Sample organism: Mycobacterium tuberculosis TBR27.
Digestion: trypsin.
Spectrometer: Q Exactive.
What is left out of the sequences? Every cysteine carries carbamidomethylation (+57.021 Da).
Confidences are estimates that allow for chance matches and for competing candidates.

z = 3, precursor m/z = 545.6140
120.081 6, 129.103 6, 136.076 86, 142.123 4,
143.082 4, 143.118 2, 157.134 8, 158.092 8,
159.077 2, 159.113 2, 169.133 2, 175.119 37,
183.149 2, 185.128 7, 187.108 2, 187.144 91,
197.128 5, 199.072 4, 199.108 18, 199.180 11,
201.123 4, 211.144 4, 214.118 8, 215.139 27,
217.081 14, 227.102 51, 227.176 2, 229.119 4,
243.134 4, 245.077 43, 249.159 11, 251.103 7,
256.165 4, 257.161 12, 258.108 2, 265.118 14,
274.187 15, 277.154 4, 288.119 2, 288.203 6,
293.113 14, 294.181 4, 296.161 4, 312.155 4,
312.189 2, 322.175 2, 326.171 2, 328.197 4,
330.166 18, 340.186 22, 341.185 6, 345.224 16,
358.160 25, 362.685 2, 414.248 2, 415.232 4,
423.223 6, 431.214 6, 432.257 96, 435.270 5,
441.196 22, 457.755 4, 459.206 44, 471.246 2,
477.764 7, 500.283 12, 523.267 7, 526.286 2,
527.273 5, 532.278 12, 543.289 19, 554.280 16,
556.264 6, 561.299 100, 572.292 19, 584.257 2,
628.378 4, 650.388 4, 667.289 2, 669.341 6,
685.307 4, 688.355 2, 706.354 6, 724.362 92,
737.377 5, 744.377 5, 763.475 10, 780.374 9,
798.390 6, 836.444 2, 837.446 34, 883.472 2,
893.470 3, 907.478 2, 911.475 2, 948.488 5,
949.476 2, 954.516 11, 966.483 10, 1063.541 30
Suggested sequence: TIDEIPELYESAVR
Assignment confidence: 99%
Close rivals: none
Error: +0.2 ppm
Intensity explained: 85%
Organism: Mycobacterium tuberculosis
Neutral mass: 1633.820 Da
Ion assignments:
| m/z | ion |
|---|---|
| 561.30 | y5 |
| 432.26 | y4 |
| 724.36 | y6 |
| 187.14 | a2 |
| 136.08 | imm. Y |
| 227.10 | int(PE) |
| 459.21 | b4 |
| 245.08 | int(DE) |
| 175.12 | y1 |
| 837.45 | y7 |
| 1063.54 | y9 |
| 215.14 | b2 |
| 358.16 | int(IDE) |
| 441.20 | b4-18 |
| 340.19 | int(EIP) |
| 543.29 | y5-18 |
| 572.29 | b5 |
| 199.11 | int(PE-28) |
| 330.17 | b3 |
| 554.28 | b5-18 |
| 345.22 | y3 |
| 274.19 | y2 |
| 265.12 | int(YE-28) |
| 217.08 | int(ES) |
| 293.11 | int(YE) |
| 532.28 | y9^2+ |
| 257.16 | y2-17 |
| 249.16 | int(LY-28) |
| 966.48 | y8 |
| 780.37 | b7-18 |
| 158.09 | y1-17 |
| 523.27 | y9-18^2+ |
| 706.35 | y6-18 |
| 341.19 | int(EIP) isotope |
| 798.39 | b7 |
| 669.34 | b6 |
| 431.21 | a4 |
| 197.13 | b2-18 |
| 312.16 | b3-18 |
| 415.23 | y4-17 |
| 211.14 | int(IP) |
| 201.12 | int(ID-28) |
| 243.13 | int(EI) |
| 229.12 | int(ID) |
| 199.07 | int(ES-18) |
| 277.15 | int(LY) |
| 328.20 | y3-17 |
| 288.12 | int(ESA) |
| 322.18 | int(EIP-18) |
| 362.69 | y6^2+ |
| 883.47 | a8 |
| 183.15 | int(IP-28) |
| 414.25 | y4-18 |
| 159.08 | int(SA) |
| 911.48 | b8 |
| 471.25 | int(IDEI) |
Apparently also in the isolation window: ALAVFGGMGLR, charge 2, m/z 546.31; its peaks: b2 185.13, b3 256.17, y2 288.20, y7 737.38, y8 836.44, y9 907.48